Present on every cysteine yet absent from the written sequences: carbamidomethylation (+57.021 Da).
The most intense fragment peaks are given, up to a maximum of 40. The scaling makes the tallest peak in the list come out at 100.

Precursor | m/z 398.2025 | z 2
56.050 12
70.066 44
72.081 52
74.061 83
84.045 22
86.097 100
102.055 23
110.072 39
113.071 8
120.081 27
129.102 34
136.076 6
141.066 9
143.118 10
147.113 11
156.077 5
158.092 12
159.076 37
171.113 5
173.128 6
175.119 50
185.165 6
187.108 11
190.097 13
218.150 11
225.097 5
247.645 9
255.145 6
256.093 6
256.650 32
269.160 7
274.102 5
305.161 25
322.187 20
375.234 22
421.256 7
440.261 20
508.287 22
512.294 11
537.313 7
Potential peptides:
- TGESVFR 99%
Elemental formula: C34H54N10O12
Precursor mass error: -2.3 ppm
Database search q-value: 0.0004
Assigned peaks:
56.050 12 unassigned
70.066 44 unassigned
72.081 52 immonium V
74.061 83 a1
84.045 22 immonium E-18
86.097 100 unassigned
102.055 23 immonium E
110.072 39 unassigned
113.071 8 unassigned
120.081 27 immonium F
129.102 34 unassigned
136.076 6 unassigned
141.066 9 b2-18
143.118 10 unassigned
147.113 11 unassigned
156.077 5 unassigned
158.092 12 y1-17
159.076 37 b2
171.113 5 unassigned
173.128 6 unassigned
175.119 50 y1
185.165 6 unassigned
187.108 11 internal SV
190.097 13 unassigned
218.150 11 unassigned
225.097 5 unassigned
247.645 9 unassigned
255.145 6 unassigned
256.093 6 internal GES-18
256.650 32 unassigned
269.160 7 unassigned
274.102 5 internal GES
305.161 25 y2-17
322.187 20 y2
375.234 22 unassigned
421.256 7 y3
440.261 20 unassigned
508.287 22 y4
512.294 11 unassigned
537.313 7 unassigned

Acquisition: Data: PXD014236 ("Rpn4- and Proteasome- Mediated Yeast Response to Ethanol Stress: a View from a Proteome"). Biological source: Saccharomyces cerevisiae. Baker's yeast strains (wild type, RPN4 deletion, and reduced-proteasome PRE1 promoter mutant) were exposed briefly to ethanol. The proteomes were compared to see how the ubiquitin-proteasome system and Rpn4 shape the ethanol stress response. Sample conditions: medium: YPD. Digestion was done with trypsin. The peptides were measured on Q Exactive HF.